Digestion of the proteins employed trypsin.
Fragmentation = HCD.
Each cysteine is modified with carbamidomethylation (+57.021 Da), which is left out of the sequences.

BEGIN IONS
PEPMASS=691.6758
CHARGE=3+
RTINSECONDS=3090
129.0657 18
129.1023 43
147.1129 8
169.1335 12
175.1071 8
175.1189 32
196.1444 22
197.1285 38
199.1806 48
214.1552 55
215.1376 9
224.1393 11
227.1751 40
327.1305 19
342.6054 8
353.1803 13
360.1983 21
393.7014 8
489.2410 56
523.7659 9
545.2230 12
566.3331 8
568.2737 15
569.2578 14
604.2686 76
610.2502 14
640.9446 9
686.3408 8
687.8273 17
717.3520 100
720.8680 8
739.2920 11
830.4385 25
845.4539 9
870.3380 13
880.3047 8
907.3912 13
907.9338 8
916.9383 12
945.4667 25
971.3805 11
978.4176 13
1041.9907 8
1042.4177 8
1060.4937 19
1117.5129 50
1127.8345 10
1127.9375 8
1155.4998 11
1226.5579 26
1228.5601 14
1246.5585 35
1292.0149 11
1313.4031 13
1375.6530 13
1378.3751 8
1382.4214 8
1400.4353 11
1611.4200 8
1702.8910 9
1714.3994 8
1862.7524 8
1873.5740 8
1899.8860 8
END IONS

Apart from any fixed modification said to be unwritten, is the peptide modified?
Yes. Reportable: deamidation on N10.

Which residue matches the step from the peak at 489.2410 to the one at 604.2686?
The observed gap, 115.0276, agrees with the residue mass of aspartate (D), 115.0269.

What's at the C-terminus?
The residue is arginine (R).

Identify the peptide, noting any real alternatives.
QIENTLKEGN[Deamidated]DILDEANR
Confidence: confident, 99%
Other candidates: -

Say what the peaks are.
175.1189 [y1]; 197.1285 [internal TL-18]; 199.1806 [internal IL-28]; 214.1552 [a2]; 215.1376 [internal TL]; 224.1393 [b2-18]; 227.1751 [internal IL]; 353.1803 [b3-18]; 360.1983 [y3]; 489.2410 [y4]; 568.2737 [b5-18]; 569.2578 [b5-17]; 604.2686 [y5]; 687.8273 [y12^2]; 717.3520 [y6]; 830.4385 [y7]; 907.9338 [y16-17^2]; 945.4667 [y8]; 1060.4937 [y9]; 1117.5129 [y10]; 1226.5579 [b11-17]; 1246.5585 [y11]

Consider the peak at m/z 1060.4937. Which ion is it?
m/z 1060.4937 = y9; the last 9 residues (NDILDEANR), charge 1+.

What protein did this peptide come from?
Laminin subunit alpha-2 (LAMA2, P24043), residues 1827 to 1844.

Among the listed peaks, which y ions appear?
y1, y3, y4, y5, y6, y7, y8, y9, y10, y11 and y12.